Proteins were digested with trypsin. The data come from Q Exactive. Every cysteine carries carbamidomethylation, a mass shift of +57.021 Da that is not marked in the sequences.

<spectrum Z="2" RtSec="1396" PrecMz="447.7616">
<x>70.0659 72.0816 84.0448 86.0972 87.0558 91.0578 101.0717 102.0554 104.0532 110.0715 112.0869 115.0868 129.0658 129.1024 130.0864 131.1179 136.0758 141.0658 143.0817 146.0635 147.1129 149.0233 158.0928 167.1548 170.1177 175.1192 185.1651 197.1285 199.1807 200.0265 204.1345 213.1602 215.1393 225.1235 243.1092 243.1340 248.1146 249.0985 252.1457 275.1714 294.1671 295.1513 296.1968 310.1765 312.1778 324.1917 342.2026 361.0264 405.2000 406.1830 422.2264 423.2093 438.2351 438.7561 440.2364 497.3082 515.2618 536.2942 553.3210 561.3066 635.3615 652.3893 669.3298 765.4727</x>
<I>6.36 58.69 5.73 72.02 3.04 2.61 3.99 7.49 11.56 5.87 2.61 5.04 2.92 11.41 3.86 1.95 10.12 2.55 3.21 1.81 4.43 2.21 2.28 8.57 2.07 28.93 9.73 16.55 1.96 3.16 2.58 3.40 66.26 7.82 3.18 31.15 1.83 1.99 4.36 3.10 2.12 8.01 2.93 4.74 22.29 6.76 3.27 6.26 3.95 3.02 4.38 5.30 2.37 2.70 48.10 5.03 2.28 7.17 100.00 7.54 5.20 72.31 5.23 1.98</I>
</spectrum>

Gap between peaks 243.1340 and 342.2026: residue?
Peak-to-peak difference 99.0686; matches valine (V), residue mass 99.0684.

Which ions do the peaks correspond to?
72.0816 Imm-V | 84.0448 Imm-E-18 | 86.0972 Imm-L/I | 101.0717 Imm-Q | 102.0554 a1 | 110.0715 Imm-H | 112.0869 Imm-R-17 | 158.0928 y1-17 | 175.1192 y1 | 185.1651 LV-28 internal | 213.1602 LV internal | 215.1393 a2 | 225.1235 b2-18 | 243.1340 b2 | 294.1671 y2-18 | 295.1513 y2-17 | 312.1778 y2 | 324.1917 b3-18 | 342.2026 b3 | 422.2264 y3-18 | 423.2093 y3-17 | 438.7561 parent-18^2 | 440.2364 y3 | 536.2942 y4-17 | 553.3210 y4 | 635.3615 y5-17 | 652.3893 y5 | 765.4727 y6

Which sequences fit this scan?
1. ELVLQHR (confidence 99%)

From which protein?
Fused response regulator of ato opeon, in two-component system with AtoS: response regulator sigma54 interaction protein (atoC, A0A0B7GZQ0, Treponema phagedenis), residues 122 to 128 (not unique: other genes encoding it, 2).